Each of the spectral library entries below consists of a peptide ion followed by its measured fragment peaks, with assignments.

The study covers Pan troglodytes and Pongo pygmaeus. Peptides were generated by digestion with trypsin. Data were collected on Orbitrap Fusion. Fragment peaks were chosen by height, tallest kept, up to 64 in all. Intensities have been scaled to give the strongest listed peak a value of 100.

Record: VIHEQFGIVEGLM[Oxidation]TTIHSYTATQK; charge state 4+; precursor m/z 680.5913
110.073	15% = H immonium;
120.080	28% = F immonium;
129.103	16% = y(1)-H2O;
130.087	10% = y(1)-NH3;
136.078	10% = Y immonium;
143.116	11%;
147.113	14% = y(1);
185.167	10% = a(2);
201.122	11%;
229.115	16%;
233.164	16%;
258.145	9% = y(2)-NH3;
261.160	13%;
286.145	10%;
350.216	12% = b(3);
373.193	13%;
429.178	14%;
472.257	10%;
479.250	9%;
508.257	9% = int. IHEQ;
548.296	12% = y(5);
607.324	15% = b(5);
649.542	10%;
684.346	9%;
699.339	13% = y(12)^2+;
711.364	10% = y(6);
712.345	23%;
740.337	25%;
742.359	10%;
754.389	10% = b(6);
755.376	13%;
756.348	11%;
784.404	18% = y(14)^2+;
793.369	31%;
798.401	27% = y(7);
811.398	83%;
811.415	39% = b(7);
811.425	26%;
811.456	13%;
813.401	19%;
857.385	17%;
881.423	9%;
896.494	23%;
898.463	11% = y(16)^2+;
924.452	18%;
924.489	100% = b(8);
935.435	30%;
935.482	13%;
1023.566	13% = b(9);
1071.496	10%;
1092.522	18%;
1191.580	10%;
1250.634	11% = y(11);
1250.646	20%;
1275.608	10%;
1422.691	12%;
1549.758	14% = y(14)-H2O;
1563.769	12%;
1568.779	18%;
1614.798	13%;
1632.817	10% = y(15)-CH4SO;
1678.818	28% = y(15)-H2O;
1696.781	30%;
1696.851	15% = y(15)
Conf.: 0.99

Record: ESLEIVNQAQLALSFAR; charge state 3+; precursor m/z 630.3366
120.086	28%;
175.116	44% = y(1);
201.125	83%;
229.122	64%;
243.109	27%;
312.142	18%;
342.187	27%;
393.229	18% = y(3);
441.205	18% = b(4)-H2O;
459.213	18% = b(4);
462.212	37%;
480.200	18%;
480.260	18% = y(4);
516.284	26%;
542.339	26%;
554.296	27%;
563.305	27%;
577.193	27%;
593.341	36% = y(5);
664.382	91% = y(6);
671.347	37%;
702.396	21%;
777.451	57% = y(7);
792.410	18%;
793.358	26%;
817.427	100%;
819.398	18%;
842.445	18%;
845.417	21%;
858.442	18%;
860.427	27%;
888.472	18%;
905.517	18% = y(8);
918.479	100%;
945.464	21%;
976.549	18% = y(9);
984.497	15% = b(9);
1018.430	15%;
1031.567	96%;
1315.632	15%
Conf.: 0.99